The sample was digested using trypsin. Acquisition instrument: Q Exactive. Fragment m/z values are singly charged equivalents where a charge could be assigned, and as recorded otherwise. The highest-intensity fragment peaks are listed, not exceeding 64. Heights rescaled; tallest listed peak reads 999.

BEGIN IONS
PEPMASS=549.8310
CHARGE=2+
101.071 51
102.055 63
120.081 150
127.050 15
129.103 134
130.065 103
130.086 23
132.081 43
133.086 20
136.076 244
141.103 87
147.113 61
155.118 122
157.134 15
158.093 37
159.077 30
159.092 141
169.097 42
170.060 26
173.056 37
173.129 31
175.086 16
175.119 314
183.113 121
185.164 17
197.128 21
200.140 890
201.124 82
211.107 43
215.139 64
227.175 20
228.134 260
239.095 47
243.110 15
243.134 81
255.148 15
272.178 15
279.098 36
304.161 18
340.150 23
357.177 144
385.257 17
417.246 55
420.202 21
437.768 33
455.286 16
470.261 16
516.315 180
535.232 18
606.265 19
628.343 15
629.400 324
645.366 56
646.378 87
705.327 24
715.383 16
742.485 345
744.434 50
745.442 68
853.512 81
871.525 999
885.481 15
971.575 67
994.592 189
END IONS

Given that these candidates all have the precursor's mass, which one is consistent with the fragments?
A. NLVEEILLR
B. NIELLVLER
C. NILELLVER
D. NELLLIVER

B
Matched ions (b and y): 3 for A, 10 for B, 7 for C and 7 for D.

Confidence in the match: firm, 99%
Peaks accounted for: y1 175.12 | y2 304.16 | y3 417.25 | y4 516.32 | y5 629.40 | y6 742.49 | y7 871.53 | b2 228.13 | b3 357.18 | b4 470.26 | y1-NH3 158.09 | y7-H2O 853.51 | b2-NH3 211.11 | b3-NH3 340.15 | a2 200.14 | internal IE-CO 215.14 | internal LL 227.18 | internal IE 243.13 | internal ELLV 455.29 | immonium E 102.06